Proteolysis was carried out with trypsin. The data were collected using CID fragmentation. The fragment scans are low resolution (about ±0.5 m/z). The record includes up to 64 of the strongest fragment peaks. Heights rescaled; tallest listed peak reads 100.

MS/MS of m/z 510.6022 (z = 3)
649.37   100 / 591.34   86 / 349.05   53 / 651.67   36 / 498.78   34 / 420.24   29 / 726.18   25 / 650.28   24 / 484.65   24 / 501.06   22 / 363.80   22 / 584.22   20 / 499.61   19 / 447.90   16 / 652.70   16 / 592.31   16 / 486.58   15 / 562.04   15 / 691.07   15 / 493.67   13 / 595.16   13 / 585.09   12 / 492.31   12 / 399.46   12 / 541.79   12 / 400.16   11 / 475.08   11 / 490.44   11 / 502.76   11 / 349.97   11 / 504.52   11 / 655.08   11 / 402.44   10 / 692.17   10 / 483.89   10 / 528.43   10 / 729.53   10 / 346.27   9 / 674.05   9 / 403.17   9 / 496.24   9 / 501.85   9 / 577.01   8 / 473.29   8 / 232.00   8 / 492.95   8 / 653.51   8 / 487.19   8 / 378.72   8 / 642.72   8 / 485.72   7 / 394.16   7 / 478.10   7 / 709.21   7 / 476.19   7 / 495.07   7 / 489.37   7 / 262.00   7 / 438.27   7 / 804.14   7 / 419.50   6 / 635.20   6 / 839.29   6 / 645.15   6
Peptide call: LDQLNAAIENVSSR (prob. 0.99)
Calculated mass: 1528.7845 Da | Error: +0.2 ppm | Matched intensity: 41% | Cleavages seen: 9 of 13 | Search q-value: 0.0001 | Order taken from the database: L1-D2, Q3-N5, S13-R14
Peak identities: 591.34 -> b11(2+) | 349.05 -> y3 | 651.67 -> y12(2+) | 420.24 -> b8(2+) | 726.18 -> b7 | 484.65 -> b9(2+) | 363.80 -> b7(2+) | 584.22 -> b5 | 447.90 -> y4 | 562.04 -> y5 | 691.07 -> y6 | 541.79 -> b10(2+) | 504.52 -> precursor-H2O(3+) | 655.08 -> b6 | 402.44 -> y7(2+) | 262.00 -> y2 | 438.27 -> y8(2+) | 804.14 -> y7 | 839.29 -> b8